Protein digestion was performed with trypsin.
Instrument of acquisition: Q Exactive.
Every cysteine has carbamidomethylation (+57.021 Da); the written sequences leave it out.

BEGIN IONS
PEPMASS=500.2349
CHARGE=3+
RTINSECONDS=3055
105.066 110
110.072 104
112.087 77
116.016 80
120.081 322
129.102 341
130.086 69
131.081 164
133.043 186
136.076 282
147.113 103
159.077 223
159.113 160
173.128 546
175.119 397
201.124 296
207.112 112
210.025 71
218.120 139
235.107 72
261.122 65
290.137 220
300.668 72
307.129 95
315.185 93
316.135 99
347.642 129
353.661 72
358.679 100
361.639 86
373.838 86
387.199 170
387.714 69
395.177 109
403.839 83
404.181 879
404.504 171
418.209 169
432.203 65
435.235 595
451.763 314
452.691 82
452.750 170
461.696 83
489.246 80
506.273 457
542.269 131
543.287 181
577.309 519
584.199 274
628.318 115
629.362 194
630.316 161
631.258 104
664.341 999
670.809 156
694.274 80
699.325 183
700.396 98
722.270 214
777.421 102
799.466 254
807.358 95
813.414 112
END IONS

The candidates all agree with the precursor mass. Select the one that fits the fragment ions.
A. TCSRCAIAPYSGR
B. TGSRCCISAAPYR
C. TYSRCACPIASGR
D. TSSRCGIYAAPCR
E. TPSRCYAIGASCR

TGSRCCISAAPYR, candidate B.

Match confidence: very strong
Explained peaks:
y1	175.12
y3	435.24
y3^2	218.12
y4	506.27
y5	577.31
y6	664.34
y7	777.42
y11^2	670.81
y12^2	699.33
b2	159.08
b6	722.27
b6^2	361.64
b8^2	461.70
y3-NH3	418.21
y4-NH3	489.25
b8-H2O^2	452.69
a2	131.08
a6	694.27
immonium R-NH3	112.09
immonium C(cam)	133.04
immonium Y	136.08